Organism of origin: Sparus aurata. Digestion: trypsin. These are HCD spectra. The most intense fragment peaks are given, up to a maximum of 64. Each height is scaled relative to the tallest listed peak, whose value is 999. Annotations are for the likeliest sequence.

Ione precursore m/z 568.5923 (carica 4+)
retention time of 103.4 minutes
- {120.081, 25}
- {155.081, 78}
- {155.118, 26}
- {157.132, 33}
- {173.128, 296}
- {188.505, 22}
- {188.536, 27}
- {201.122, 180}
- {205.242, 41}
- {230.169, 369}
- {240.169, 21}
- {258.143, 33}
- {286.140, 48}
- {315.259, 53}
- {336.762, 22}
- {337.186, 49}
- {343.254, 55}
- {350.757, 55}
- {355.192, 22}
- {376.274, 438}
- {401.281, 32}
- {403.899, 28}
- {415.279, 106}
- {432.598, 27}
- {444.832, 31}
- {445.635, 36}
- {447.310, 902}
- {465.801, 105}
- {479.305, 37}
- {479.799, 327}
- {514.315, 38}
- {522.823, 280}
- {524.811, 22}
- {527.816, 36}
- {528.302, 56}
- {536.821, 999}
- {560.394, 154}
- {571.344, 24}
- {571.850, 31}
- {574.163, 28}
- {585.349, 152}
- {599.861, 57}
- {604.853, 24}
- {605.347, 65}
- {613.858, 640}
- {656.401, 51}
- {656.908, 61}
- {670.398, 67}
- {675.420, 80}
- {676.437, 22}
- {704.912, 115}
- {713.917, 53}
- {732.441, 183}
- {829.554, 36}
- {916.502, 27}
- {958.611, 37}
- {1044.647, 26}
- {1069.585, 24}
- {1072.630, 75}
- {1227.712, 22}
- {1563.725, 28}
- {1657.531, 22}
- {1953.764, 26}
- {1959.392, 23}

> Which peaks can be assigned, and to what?
mz,ion
376.274,y1
447.310,y2
560.394,y3
675.420,y4
732.441,y5
343.254,b1
350.757,b2^2
829.554,b3
415.279,b3^2
479.799,b4^2
1072.630,b5
536.821,b5^2
585.349,b6^2
613.858,b7^2
670.398,b8^2
713.917,b9^2
514.315,y8-H2O^2
527.816,b5-H2O^2
528.302,b5-NH3^2
604.853,b7-H2O^2
605.347,b7-NH3^2
704.912,b9-H2O^2
315.259,a1
1044.647,a5
155.081,int(PG)
173.128,int(IS-CO)
201.122,int(IS)
258.143,int(GIS)
286.140,int(IGD)
355.192,int(PGIS)
230.169,intact tag

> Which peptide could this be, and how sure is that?
* [TMT6plex]-IK[TMT6plex]EENPGISIGDIAK[TMT6plex], probability 0.99

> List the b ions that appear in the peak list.
b1, b2, b3, b4, b5, b6, b7, b8 and b9.